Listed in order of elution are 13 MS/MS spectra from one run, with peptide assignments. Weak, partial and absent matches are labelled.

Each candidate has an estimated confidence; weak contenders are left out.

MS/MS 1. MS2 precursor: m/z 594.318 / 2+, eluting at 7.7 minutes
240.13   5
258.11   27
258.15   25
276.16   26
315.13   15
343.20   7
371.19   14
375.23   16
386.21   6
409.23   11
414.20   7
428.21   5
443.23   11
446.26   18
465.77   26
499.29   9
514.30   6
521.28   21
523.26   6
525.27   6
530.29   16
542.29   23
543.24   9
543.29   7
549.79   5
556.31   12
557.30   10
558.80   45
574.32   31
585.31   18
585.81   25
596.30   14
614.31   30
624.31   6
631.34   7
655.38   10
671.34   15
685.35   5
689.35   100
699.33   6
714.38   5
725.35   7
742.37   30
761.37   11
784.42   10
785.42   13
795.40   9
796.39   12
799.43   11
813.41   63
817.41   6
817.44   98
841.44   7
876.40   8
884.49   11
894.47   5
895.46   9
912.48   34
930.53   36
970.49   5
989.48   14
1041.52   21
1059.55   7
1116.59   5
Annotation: none made
Top hit: unknown

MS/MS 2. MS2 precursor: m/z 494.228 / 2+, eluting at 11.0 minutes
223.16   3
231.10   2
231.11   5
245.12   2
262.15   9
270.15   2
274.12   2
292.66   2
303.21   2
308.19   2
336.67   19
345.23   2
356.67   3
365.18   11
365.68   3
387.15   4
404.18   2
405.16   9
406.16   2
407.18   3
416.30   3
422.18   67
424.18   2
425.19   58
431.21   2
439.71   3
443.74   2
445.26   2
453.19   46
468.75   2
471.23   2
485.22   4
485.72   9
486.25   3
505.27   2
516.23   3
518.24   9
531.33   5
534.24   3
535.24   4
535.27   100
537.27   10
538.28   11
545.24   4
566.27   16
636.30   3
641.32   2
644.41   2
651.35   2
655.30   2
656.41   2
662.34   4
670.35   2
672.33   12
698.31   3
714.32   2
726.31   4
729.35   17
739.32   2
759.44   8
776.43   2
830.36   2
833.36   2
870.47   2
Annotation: 231.11 (a2), 245.12 (y2-NH3), 262.15 (y2), 274.12 (int IC[Carbamidomethyl]), 336.67 (y5²⁺), 356.67 (y6-NH3²⁺), 365.18 (y6²⁺), 404.18 (y3-H2O), 405.16 (y3-NH3), 422.18 (y3), 425.19 (a4), 453.19 (b4), 485.22 (precursor-H2O²⁺), 485.72 (precursor-NH3²⁺), 518.24 (y4-NH3), 535.27 (y4), 538.28 (a5), 566.27 (b5), 655.30 (y5-NH3), 672.33 (y5), 698.31 (a6), 726.31 (b6), 729.35 (y6)
Top hit: [Glu->pyro-Glu]-EFGHIC[Carbamidomethyl]SR [more likely than not]

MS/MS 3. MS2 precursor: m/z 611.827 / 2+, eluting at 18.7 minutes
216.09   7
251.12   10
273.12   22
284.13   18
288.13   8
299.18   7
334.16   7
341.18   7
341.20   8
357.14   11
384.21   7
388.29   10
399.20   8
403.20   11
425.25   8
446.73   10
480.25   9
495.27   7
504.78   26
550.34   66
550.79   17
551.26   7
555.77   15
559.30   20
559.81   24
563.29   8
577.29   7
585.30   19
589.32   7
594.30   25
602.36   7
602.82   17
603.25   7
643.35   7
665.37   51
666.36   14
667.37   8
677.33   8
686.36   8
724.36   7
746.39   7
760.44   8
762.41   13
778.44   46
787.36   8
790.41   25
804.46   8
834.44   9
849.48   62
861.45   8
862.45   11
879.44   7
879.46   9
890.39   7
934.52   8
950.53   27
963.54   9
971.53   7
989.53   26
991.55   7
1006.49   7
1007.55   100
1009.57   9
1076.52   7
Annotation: 216.09 (b2), 273.12 (b3), 357.14 (b4-NH3), 425.25 (y7²⁺), 495.27 (y9-H2O²⁺), 550.34 (y4), 559.30 (y10-H2O²⁺), 559.81 (y10-H2O²⁺ isotope), 602.82 (precursor-H2O²⁺), 665.37 (y5), 760.44 (y6-H2O), 778.44 (y6), 849.48 (y7), 950.53 (y8), 989.53 (y9-H2O), 1007.55 (y9), 1076.52 (b10)
Top hit: SQGTALDK[Carbamidomethyl]FAK [more likely than not]

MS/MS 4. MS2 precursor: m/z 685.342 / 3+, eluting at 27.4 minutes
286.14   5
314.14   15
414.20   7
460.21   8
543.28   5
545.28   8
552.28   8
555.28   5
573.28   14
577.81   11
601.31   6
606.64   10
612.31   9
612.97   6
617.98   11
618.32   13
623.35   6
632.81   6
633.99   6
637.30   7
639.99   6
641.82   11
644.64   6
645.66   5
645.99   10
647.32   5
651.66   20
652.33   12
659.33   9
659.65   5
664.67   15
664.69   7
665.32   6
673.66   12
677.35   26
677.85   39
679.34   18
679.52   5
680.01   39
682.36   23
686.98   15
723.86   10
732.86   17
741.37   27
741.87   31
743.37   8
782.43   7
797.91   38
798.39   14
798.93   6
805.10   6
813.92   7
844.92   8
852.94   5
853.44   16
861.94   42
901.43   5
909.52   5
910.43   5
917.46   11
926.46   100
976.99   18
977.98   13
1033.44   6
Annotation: 314.14 (b3-H2O), 460.21 (b4), 555.28 (b5-H2O), 573.28 (b5), 617.98 (y15³⁺), 618.32 (y15³⁺ isotope), 632.81 (y10-H2O²⁺), 637.30 (b11²⁺), 641.82 (y10²⁺), 651.66 (y16³⁺), 665.32 (y5-NH3), 677.35 (y11²⁺), 677.85 (y11²⁺ isotope), 679.34 (precursor-H2O³⁺), 682.36 (y5), 732.86 (y12-NH3²⁺), 741.37 (y12²⁺), 741.87 (y12²⁺ isotope), 797.91 (y13²⁺), 852.94 (y14-H2O²⁺), 853.44 (y14-NH3²⁺), 861.94 (y14²⁺), 901.43 (b8), 909.52 (y7), 917.46 (y15-H2O²⁺), 926.46 (y15²⁺), 976.99 (y16²⁺)
Top hit: TTEQLQAEEDKVNH[Carbamidomethyl]LNK [about even] or TTEQLQAEEDKVNHLNK[Carbamidomethyl] [less likely]
Positional isomers that this scan does not fully resolve.

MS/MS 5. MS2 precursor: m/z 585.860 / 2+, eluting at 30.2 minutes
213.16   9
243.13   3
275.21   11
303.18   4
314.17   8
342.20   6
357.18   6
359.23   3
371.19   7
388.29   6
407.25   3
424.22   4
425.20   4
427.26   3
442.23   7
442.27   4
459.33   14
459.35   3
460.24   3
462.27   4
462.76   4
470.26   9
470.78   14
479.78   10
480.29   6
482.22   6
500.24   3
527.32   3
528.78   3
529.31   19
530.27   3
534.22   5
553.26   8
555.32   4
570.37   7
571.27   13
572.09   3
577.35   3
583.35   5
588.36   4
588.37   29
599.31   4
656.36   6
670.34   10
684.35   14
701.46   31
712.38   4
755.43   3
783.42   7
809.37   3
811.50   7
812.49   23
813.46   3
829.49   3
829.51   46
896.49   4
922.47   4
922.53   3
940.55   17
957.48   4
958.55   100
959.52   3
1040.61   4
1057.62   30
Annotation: none made
Top hit: no peptide assigned

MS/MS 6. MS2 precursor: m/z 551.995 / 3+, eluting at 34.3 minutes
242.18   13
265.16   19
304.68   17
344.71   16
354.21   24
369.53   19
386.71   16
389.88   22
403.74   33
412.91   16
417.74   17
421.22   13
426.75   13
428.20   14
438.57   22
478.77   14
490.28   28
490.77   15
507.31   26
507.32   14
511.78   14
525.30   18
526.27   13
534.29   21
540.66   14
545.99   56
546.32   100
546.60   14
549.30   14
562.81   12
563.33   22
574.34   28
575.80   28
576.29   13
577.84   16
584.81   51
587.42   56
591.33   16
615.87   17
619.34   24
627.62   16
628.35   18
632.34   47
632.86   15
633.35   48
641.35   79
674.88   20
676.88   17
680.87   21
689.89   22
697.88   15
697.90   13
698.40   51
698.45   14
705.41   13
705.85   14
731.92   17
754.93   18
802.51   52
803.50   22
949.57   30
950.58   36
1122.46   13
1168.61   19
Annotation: 417.74 (b7-H2O²⁺), 426.75 (b7²⁺), 490.28 (b4-NH3), 507.31 (b4), 534.29 (b9²⁺), 545.99 (precursor-H2O³⁺), 546.32 (precursor-NH3³⁺), 574.34 (y10²⁺), 575.80 (b10-H2O²⁺), 576.29 (b10-NH3²⁺), 584.81 (b10²⁺), 587.42 (y5), 632.34 (b11-H2O²⁺), 641.35 (b11²⁺), 697.90 (b12²⁺), 698.45 (y6-NH3), 705.41 (b6), 802.51 (y7), 949.57 (y8), 1168.61 (b10)
Top hit: LHNK[Methyl]PTFSQTILLK [less likely] or LHNK[Methyl]PTFSQTLLLK [less likely]
Mass alone cannot separate the I and L versions.

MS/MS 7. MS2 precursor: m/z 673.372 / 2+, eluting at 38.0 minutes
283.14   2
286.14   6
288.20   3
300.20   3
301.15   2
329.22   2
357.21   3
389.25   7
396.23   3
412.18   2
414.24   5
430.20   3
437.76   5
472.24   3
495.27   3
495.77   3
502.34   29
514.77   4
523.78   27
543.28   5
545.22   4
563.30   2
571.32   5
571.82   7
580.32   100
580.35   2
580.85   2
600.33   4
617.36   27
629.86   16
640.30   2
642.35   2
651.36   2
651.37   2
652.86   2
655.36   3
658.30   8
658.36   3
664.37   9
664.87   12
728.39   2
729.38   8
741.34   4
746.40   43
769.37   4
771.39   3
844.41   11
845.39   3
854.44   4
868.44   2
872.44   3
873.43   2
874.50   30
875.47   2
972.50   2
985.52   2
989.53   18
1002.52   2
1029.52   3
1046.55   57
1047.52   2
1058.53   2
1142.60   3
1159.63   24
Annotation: 286.14 (int LGD), 288.20 (y2), 300.20 (b3), 301.15 (int GDK), 329.22 (a4), 357.21 (b4), 389.25 (y3), 414.24 (int LGDK), 437.76 (y7²⁺), 472.24 (b5), 495.27 (y8²⁺), 495.77 (y8²⁺ isotope), 502.34 (y4), 514.77 (y9-H2O²⁺), 523.78 (y9²⁺), 571.32 (y10-H2O²⁺), 571.82 (y10-H2O²⁺ isotope), 580.32 (y10²⁺), 600.33 (b6), 617.36 (y5), 629.86 (y11²⁺), 664.37 (precursor-H2O²⁺), 664.87 (precursor-NH3²⁺), 728.39 (y6-H2O), 729.38 (b7), 746.40 (y6), 844.41 (b8), 874.50 (y7), 972.50 (y8-NH3), 989.53 (y8), 1029.52 (y9-NH3), 1046.55 (y9), 1058.53 (b10), 1142.60 (y10-NH3), 1159.63 (y10)
Top hit: SVLGDKEDLTIR [more likely than not]

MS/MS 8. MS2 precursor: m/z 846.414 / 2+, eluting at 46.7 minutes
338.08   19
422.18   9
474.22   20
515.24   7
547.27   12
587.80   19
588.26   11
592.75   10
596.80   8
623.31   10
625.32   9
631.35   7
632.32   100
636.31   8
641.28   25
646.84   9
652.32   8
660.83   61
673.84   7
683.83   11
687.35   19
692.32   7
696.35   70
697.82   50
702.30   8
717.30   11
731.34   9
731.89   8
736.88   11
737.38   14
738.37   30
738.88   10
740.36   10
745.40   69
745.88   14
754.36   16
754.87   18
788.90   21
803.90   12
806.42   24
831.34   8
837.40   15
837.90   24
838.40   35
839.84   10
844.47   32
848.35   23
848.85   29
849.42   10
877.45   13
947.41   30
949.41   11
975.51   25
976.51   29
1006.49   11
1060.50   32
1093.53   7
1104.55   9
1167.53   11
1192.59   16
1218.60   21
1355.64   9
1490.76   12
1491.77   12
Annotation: none made
Top hit: no reliable match

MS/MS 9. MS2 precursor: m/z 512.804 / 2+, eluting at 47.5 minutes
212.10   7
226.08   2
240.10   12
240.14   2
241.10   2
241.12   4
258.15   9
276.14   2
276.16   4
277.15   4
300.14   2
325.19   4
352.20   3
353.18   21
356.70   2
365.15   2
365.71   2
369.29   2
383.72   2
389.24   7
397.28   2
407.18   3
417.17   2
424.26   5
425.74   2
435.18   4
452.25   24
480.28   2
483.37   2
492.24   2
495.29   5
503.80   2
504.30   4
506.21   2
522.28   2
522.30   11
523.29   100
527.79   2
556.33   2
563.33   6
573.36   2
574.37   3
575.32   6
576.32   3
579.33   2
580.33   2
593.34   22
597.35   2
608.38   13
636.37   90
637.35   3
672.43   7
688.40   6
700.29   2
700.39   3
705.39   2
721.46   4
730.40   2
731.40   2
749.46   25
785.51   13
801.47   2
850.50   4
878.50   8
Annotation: 212.10 (a2), 240.10 (b2), 258.15 (y2-H2O), 276.16 (y2), 325.19 (a3), 353.18 (b3), 389.24 (y3), 397.28 (int IVAL), 452.25 (b4), 495.29 (a5), 503.80 (precursor-H2O²⁺), 523.29 (b5), 556.33 (y5-NH3), 573.36 (y5), 608.38 (a6), 636.37 (b6), 672.43 (y6), 721.46 (a7), 749.46 (b7), 785.51 (y7), 850.50 (a8), 878.50 (b8)
Top hit: QE[Dehydrated]IVALIEK [highly likely]
Calculated monoisotopic mass: 1023.5964 Da | Backbone bonds with an ion: 7 of 8 | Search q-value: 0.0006

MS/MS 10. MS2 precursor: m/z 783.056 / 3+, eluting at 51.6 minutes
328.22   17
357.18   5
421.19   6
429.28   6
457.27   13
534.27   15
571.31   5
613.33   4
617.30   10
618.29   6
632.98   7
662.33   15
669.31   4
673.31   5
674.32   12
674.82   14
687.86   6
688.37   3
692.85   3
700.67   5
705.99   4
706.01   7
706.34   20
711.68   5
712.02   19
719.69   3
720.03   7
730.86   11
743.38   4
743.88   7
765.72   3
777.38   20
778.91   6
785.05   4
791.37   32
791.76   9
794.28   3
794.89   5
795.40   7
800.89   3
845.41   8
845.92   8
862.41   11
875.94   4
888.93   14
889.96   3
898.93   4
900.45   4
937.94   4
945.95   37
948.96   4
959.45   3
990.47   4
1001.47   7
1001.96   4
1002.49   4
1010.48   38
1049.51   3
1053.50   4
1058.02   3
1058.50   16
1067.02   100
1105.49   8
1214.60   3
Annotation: 328.22 (b3), 357.18 (int LEN), 421.19 (y3), 457.27 (b4), 534.27 (y4), 571.31 (b5), 617.30 (y10²⁺), 662.33 (y5), 673.31 (y17³⁺), 674.32 (y11²⁺), 730.86 (y12²⁺), 791.37 (y6), 794.89 (y13²⁺), 795.40 (y13²⁺ isotope), 862.41 (y7), 990.47 (y8), 1105.49 (y9)
Top hit: TILENAN[Deamidated]QLNKDQAEQLMDR picked at isotope +2 [more likely than not] or TILENANQLNKDQAEQLMDR picked at isotope +3 [less likely]
A deamidated peptide is hard to tell from a heavier isotope of the unmodified one.

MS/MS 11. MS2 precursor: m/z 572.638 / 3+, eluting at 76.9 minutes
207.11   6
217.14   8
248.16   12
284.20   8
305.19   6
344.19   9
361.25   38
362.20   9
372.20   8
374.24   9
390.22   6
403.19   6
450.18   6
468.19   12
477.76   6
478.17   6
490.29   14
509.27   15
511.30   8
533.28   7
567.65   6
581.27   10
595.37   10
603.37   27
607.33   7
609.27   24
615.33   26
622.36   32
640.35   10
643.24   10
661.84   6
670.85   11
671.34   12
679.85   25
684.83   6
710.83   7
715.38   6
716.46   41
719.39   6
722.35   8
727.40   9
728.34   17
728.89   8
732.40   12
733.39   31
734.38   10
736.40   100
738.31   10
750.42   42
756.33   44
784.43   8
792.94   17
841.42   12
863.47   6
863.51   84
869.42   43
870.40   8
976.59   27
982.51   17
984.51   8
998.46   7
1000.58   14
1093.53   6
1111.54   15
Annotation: none made
Top hit: none found

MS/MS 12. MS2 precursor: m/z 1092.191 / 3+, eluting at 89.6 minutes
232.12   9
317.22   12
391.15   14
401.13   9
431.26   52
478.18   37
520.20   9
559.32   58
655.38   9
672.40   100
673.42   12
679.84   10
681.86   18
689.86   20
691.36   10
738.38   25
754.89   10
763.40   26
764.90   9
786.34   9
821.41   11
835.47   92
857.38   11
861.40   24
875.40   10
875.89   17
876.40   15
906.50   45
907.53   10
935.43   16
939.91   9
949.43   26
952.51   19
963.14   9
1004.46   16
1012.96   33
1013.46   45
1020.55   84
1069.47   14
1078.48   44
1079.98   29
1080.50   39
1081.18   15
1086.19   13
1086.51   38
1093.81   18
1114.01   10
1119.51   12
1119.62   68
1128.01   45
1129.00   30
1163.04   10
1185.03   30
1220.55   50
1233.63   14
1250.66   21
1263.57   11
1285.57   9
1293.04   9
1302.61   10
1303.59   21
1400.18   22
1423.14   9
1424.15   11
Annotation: 317.22 (y3), 431.26 (y4), 520.20 (int DEFQ), 559.32 (y5), 655.38 (y6-NH3), 672.40 (y6), 679.84 (b13-H2O²⁺), 689.86 (y12²⁺), 738.38 (b7), 754.89 (y13-NH3²⁺), 763.40 (y13²⁺), 821.41 (b8-H2O), 875.40 (b16²⁺), 939.91 (b17-H2O²⁺), 952.51 (b9), 1004.46 (b18-NH3²⁺), 1012.96 (b18²⁺), 1013.46 (b18²⁺ isotope), 1080.50 (y19²⁺), 1086.19 (precursor-H2O³⁺), 1086.51 (precursor-NH3³⁺), 1233.63 (y11-NH3), 1250.66 (y11)
Top hit: E[Methyl]TSIHGVTLYSSSEDEFQM[Oxidation]VNAFLQNGLK [less likely]

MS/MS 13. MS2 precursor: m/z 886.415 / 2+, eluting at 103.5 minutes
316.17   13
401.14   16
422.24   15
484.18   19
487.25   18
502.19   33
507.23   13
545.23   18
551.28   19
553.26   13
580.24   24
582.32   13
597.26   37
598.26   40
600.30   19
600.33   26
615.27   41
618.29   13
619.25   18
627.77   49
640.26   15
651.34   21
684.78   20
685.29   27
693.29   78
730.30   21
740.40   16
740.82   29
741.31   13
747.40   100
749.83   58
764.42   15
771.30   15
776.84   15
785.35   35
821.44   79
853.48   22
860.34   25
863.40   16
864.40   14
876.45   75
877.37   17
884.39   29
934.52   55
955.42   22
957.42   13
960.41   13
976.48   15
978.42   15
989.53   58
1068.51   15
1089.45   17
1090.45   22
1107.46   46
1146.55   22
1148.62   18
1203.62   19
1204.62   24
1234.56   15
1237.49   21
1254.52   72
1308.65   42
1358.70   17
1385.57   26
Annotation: 316.17 (int MLA), 401.14 (b4), 484.18 (b5-H2O), 502.19 (b5), 597.26 (b6-H2O), 598.26 (b6-NH3), 615.27 (b6), 730.30 (b7), 860.34 (b8-NH3), 877.37 (b8), 960.41 (b9-H2O), 978.42 (b9), 1089.45 (b10-H2O), 1090.45 (b10-NH3), 1107.46 (b10), 1237.49 (b11-NH3), 1254.52 (b11), 1385.57 (b12)
Top hit: DNNGTIDFTEFMLAIA [almost certain]
Calculated monoisotopic mass: 1770.8135 Da | Backbone bonds with an ion: 9 of 15 | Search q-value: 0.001

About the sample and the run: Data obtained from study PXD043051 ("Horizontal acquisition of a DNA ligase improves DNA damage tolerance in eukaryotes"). Species: Adineta vaga. Digestion was done with trypsin. Analysis was carried out on timsTOF Pro.